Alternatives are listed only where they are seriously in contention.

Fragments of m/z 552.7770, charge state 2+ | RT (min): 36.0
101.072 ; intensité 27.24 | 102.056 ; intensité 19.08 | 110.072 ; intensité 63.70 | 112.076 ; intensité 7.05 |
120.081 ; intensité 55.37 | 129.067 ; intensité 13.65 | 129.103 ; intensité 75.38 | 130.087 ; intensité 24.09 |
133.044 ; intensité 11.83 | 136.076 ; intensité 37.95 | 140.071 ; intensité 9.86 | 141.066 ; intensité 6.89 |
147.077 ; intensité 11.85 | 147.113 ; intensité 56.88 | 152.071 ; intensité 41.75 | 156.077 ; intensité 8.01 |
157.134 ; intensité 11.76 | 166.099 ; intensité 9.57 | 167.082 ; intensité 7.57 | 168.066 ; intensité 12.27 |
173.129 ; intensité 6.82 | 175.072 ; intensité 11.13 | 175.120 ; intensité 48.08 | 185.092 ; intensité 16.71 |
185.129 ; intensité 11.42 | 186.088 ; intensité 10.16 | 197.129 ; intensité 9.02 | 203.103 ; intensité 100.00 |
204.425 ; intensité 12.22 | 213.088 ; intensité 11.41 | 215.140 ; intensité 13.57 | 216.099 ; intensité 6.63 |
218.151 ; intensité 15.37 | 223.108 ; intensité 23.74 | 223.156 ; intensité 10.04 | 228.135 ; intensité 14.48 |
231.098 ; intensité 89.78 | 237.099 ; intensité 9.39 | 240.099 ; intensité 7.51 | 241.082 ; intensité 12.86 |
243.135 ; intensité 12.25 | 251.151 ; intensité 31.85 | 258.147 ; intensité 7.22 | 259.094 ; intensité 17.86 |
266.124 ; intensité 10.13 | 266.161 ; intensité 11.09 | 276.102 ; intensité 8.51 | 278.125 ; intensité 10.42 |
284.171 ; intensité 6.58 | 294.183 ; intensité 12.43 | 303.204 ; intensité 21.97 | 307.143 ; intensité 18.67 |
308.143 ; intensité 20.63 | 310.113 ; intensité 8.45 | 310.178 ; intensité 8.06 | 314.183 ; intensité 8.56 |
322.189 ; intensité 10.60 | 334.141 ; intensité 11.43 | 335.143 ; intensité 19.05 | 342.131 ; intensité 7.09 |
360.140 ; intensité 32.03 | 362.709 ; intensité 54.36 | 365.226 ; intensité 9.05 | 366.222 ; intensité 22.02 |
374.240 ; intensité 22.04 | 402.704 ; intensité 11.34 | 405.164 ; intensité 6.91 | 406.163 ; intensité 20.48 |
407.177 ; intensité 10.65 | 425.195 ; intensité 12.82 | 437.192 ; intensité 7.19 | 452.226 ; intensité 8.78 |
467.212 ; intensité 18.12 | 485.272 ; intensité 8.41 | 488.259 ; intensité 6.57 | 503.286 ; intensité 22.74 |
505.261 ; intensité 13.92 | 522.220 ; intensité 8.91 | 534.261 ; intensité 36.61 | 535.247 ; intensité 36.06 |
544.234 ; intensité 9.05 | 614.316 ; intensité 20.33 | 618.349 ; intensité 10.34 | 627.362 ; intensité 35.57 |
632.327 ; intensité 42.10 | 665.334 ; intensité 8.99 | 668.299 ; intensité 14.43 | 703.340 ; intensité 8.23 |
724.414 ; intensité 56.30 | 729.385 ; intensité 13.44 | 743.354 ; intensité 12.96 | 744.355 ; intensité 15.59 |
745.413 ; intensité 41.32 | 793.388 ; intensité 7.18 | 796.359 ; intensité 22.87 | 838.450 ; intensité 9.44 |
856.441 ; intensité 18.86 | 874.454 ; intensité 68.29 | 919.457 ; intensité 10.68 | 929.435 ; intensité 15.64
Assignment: TEELEEAK[Formyl]K
How sure: very likely, 90%
Modifications: formylation on K8; Monoisotopic mass: 1103.5346 Da; Mass error: +4.4 ppm; Observed mass: 1103.539 Da; Residues whose order the peaks leave open: T1-E2
Explained peaks: 102.06 [imm E]; 129.10 [y1-H2O]; 130.09 [y1-NH3]; 147.11 [y1]; 203.10 [a2]; 213.09 [b2-H2O]; 231.10 [b2]; 303.20 [y2]; 342.13 [b3-H2O]; 360.14 [b3]; 374.24 [y3]; 485.27 [y4-H2O]; 503.29 [y4]; 614.32 [y5-H2O]; 632.33 [y5]; 745.41 [y6]; 856.44 [y7-H2O]; 874.45 [y7]

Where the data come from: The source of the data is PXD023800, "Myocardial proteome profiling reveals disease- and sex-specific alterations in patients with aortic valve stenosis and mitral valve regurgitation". The sample derives from Homo sapiens. Sample details: run type: pooled QC; method: Q Exactive HF-X, label-free data-dependent acquisition, unfractionated. Peptides were produced with trypsin as the protease. Fragmentation technique: HCD.